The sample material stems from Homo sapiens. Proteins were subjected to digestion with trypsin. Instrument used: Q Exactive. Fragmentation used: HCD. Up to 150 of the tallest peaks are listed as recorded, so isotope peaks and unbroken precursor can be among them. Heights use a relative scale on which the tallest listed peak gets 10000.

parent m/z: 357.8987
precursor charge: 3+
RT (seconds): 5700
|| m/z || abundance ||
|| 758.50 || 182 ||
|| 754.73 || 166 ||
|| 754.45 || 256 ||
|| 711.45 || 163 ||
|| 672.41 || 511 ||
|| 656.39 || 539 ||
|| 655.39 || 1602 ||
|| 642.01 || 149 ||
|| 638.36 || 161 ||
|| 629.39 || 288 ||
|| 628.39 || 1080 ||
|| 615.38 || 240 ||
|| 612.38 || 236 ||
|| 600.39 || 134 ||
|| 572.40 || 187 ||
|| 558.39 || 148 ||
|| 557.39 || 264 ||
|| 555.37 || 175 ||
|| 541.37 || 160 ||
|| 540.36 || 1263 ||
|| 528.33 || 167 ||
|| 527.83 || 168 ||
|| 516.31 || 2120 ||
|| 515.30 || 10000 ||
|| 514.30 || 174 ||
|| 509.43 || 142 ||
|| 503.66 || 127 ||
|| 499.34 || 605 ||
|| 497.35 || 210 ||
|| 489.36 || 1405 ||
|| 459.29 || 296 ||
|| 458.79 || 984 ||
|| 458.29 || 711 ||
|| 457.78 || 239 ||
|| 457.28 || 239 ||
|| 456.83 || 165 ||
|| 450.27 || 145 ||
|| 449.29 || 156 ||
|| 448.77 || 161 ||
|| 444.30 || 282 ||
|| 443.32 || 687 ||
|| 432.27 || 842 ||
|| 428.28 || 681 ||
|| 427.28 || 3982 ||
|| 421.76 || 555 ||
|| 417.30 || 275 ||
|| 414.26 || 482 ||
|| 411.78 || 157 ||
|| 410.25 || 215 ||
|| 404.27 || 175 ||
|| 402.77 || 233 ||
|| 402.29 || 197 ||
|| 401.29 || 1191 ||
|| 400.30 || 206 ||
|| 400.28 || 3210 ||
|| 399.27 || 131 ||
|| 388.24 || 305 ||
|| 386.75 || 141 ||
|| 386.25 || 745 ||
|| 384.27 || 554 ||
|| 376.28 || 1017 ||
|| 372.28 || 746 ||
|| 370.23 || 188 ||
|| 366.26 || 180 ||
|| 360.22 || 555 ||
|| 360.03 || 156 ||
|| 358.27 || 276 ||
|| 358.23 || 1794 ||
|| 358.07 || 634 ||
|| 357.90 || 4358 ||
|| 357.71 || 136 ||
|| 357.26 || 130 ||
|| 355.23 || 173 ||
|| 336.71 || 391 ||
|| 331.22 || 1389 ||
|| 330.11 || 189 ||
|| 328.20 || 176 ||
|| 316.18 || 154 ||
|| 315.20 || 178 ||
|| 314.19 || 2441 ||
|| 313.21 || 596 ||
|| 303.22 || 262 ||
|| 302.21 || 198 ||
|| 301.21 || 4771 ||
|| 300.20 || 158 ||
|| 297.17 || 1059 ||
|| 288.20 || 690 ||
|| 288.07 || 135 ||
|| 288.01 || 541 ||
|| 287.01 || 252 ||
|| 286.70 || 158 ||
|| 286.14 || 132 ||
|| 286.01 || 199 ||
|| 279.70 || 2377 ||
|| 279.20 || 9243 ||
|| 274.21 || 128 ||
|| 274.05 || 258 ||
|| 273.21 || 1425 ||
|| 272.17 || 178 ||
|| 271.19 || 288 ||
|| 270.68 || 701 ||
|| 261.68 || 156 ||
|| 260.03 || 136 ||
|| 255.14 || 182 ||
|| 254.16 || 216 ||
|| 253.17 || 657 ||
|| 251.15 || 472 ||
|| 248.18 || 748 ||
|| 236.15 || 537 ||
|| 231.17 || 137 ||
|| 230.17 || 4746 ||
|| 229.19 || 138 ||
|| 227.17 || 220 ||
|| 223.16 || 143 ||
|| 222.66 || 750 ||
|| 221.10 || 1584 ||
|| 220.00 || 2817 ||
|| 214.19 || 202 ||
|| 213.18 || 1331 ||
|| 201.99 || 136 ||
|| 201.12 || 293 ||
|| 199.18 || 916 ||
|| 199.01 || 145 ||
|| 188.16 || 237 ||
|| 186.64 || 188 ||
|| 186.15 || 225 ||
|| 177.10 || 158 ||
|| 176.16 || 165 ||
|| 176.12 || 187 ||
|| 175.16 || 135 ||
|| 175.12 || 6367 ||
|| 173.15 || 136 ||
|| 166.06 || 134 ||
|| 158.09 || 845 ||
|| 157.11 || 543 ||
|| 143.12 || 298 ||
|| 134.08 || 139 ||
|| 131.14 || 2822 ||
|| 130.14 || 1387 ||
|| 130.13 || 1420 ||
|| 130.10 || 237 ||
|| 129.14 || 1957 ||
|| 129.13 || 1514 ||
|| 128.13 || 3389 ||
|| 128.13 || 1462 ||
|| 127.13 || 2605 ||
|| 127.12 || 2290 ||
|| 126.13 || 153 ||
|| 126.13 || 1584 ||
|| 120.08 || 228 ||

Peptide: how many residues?
The peptide has 7 residues.

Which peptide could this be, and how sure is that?
[TMT6plex]-AVDLIRR
Chance of being right: 0.99

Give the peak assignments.
y1 (175.12), y2 (331.22), y3 (444.30), y3++ (222.66), y4 (557.39), y4++ (279.20), y5 (672.41), y5++ (336.71), y6++ (386.25), b1 (301.21), b2 (400.28), b3 (515.30), b4 (628.39), b6++ (449.29), y1-H2O (157.11), y1-NH3 (158.09), y2-H2O (313.21), y2-NH3 (314.19), y3-NH3 (427.28), y4-NH3 (540.36), y4-NH3++ (270.68), y5-NH3 (655.39), y5-NH3++ (328.20), y6-NH3 (754.45), a1 (273.21), a2 (372.28), a4 (600.39), precursor+++ (357.90), int LI-CO (199.18), int LI (227.17), tag ion (230.17), reporter ion (126.13), reporter ion (126.13), reporter ion (127.12), reporter ion (127.13), reporter ion (128.13), reporter ion (128.13), reporter ion (129.13), reporter ion (129.14), reporter ion (130.13), reporter ion (130.14), reporter ion (131.14), y1 isotope (176.12), y3++ isotope (223.16), tag ion isotope (231.17), y4-NH3++ isotope (271.19), a1 isotope (274.21), y4++ isotope (279.70), b1 isotope (302.21), y2-NH3 isotope (315.20), precursor+++ isotope (358.23), y6++ isotope (386.75), y3-NH3 isotope (428.28), b3 isotope (516.31), y4-NH3 isotope (541.37), y4 isotope (558.39), b4 isotope (629.39), y5-NH3 isotope (656.39)

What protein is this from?
tRNA (guanine(26)-N(2))-dimethyltransferase (TRMT1, Q9NXH9), residues 189 to 195.